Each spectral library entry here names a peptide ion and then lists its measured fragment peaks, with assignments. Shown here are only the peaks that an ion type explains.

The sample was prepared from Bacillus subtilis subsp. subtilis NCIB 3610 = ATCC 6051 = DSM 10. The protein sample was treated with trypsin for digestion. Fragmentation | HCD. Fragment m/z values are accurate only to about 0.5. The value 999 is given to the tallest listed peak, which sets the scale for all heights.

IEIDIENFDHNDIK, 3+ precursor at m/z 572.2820
(215.14 999) = a2 / (225.13 198) = b2-H2O / (243.09 817) = b2 / (260.27 501) = y2 / (358.17 192) = y3-NH3 / (453.10 79) = b4-H2O /
(471.16 122) = b4 or y4-H2O / (489.15 88) = y4 / (623.03 214) = y10(2+) / (626.28 176) = y5 / (680.43 240) = y11(2+) / (736.88 313) = y12(2+) /
(741.27 122) = y6 / (801.39 147) = y13(2+) / (888.59 126) = y7 / (1002.31 252) = y8 / (1003.40 79) = y8 13C / (1131.46 158) = y9 /
(1132.50 93) = y9 13C
Chance of being right: 99%

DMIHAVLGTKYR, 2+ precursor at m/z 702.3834
(219.13 254) = a2 / (247.09 312) = b2 / (360.09 41) = b3 / (466.12 36) = y3 / (469.15 121) = a4 / (497.18 319) = b4 /
(523.19 999) = y9(2+) / (540.20 84) = a5 / (567.12 63) = y4 / (568.20 352) = b5 / (624.19 339) = y5 / (667.20 113) = b6 /
(720.26 28) = y6-NH3 / (737.27 411) = y6 / (780.28 35) = b7 / (836.34 421) = y7 / (837.38 720) = b8 / (838.49 106) = b8 13C /
(907.35 582) = y8 / (1044.51 169) = y9
Chance of being right: 90%

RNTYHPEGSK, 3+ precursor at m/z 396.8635
(234.18 78) = y2 / (259.32 641) = y5(2+) / (291.14 333) = y3 / (327.83 173) = y6(2+) or b5-H2O(2+) / (336.75 487) = b5(2+) / (372.16 280) = b3 /
(373.17 41) = b3 13C / (385.36 85) = b6(2+) / (402.20 145) = y4-H2O / (420.17 206) = y4 / (421.20 44) = y4 13C / (449.68 176) = b7(2+) /
(478.35 178) = b8(2+) / (517.19 760) = y5 / (518.15 240) = y5 13C / (521.85 149) = b9(2+) / (535.28 999) = b4 / (536.30 271) = b4 13C /
(672.31 977) = b5 / (673.34 170) = b5 13C
Chance of being right: 99%

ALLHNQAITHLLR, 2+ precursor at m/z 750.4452
(280.21 43) = b3-H2O / (288.18 102) = y2 / (298.19 40) = b3 / (384.23 47) = y3-NH3 / (401.24 94) = y3 / (407.13 174) = a4 /
(435.15 200) = b4 / (436.19 40) = b4 13C / (521.23 93) = a5 or y4-NH3 / (533.26 84) = y9(2+) / (538.24 196) = y4 / (539.30 40) = y4 13C /
(549.19 125) = b5 / (601.90 770) = y10(2+) / (606.99 105) = b11(2+) / (622.26 44) = y5-NH3 / (639.23 318) = y5 / (640.05 39) = y5 13C /
(658.28 133) = y11(2+) / (677.18 82) = b6 / (748.35 109) = b7 / (806.40 50) = y7-NH3 / (823.39 403) = y7 / (824.38 67) = y7 13C /
(1047.57 35) = y9-H2O / (1048.51 188) = y9-NH3 / (1049.48 36) = y9-NH3 13C / (1065.60 999) = y9 / (1066.59 211) = y9 13C
Chance of being right: 99%